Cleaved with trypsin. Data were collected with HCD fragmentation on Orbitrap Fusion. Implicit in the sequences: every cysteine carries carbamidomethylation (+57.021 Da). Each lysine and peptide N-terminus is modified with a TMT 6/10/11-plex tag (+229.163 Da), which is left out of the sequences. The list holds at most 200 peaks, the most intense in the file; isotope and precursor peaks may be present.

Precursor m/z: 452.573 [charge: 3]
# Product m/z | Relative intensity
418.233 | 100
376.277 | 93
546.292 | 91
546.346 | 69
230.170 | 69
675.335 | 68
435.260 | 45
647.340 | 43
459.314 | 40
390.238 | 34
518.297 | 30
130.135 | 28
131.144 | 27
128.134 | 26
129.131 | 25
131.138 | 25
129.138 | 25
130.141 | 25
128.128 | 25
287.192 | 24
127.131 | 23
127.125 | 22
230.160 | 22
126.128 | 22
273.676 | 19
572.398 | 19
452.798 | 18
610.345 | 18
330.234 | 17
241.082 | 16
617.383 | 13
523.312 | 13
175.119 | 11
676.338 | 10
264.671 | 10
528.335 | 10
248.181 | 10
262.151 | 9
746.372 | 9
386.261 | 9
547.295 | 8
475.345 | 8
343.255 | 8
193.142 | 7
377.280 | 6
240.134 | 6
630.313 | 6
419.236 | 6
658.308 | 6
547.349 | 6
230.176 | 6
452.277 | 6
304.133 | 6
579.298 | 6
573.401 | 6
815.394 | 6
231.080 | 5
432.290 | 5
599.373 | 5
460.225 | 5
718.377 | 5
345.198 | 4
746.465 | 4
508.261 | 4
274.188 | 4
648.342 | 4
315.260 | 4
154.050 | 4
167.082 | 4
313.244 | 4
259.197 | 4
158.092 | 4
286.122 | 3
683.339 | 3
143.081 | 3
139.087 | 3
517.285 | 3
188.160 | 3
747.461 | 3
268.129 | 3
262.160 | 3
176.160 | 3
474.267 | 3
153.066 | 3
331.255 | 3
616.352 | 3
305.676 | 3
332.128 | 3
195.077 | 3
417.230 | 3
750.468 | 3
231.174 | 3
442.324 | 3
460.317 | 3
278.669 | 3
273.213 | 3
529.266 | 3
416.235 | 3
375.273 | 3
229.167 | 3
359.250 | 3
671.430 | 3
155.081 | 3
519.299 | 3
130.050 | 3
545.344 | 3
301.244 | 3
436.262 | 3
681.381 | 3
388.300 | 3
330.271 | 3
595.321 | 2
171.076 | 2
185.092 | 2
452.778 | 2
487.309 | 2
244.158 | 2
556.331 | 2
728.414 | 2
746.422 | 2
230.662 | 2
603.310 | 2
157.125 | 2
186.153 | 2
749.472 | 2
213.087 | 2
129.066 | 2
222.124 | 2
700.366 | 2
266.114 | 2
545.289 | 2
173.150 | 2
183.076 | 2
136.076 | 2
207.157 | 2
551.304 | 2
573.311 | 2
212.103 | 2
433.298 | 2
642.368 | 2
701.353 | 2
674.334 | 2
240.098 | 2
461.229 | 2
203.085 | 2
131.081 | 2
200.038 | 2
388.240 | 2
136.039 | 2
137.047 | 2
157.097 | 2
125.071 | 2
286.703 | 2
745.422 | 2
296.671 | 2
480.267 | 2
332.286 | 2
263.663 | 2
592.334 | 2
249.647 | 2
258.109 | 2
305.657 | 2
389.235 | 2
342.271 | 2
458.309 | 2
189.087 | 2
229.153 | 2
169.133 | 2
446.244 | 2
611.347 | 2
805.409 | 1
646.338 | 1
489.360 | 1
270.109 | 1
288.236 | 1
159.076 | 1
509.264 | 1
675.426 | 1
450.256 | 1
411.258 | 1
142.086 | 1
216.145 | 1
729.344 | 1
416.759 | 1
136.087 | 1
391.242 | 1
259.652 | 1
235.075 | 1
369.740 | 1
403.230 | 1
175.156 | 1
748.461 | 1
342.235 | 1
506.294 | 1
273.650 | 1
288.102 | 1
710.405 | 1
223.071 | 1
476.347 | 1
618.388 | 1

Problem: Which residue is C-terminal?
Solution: K, lysine.

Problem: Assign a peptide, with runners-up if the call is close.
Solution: GMQEASM(+15.99)K - very high, 99%

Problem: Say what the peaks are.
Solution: 126.128 tag reporter; 127.125 tag reporter; 127.131 tag reporter; 128.128 tag reporter; 128.134 tag reporter; 129.131 tag reporter; 129.138 tag reporter; 130.135 tag reporter; 130.141 tag reporter; 131.081 internal-AS-CO; 131.138 tag reporter; 131.144 tag reporter; 159.076 internal-AS; 230.160 y2-CH4SO++; 230.170 tag ion; 230.662 y2-CH4SO++ iso1; 235.075 internal-SM(+15.99); 240.098 internal-QE-H2O; 258.109 internal-QE; 259.197 a1; 262.160 y2++; 273.676 y3-CH4SO++; 287.192 b1; 296.671 y3-H2O++; 305.676 y3++; 359.250 y1-NH3; 376.277 y1; 377.280 y1 iso1; 390.238 a2; 391.242 a2 iso1; 418.233 b2; 419.236 b2 iso1; 459.314 y2-CH4SO; 460.317 y2-CH4SO iso1; 518.297 a3; 519.299 a3 iso1; 523.312 y2; 529.266 b3-NH3; 546.292 b3; 546.346 y3-CH4SO; 547.295 b3 iso1; 547.349 y3-CH4SO iso1; 592.334 y3-H2O; 610.345 y3; 611.347 y3 iso1; 617.383 y4-CH4SO; 618.388 y4-CH4SO iso1; 647.340 a4; 648.342 a4 iso1; 658.308 b4-NH3; 675.335 b4; 676.338 b4 iso1; 681.381 y4; 718.377 a5; 729.344 b5-NH3; 746.372 b5; 746.422 y5-CH4SO; 815.394 b6-H2O

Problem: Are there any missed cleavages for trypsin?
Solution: It has none.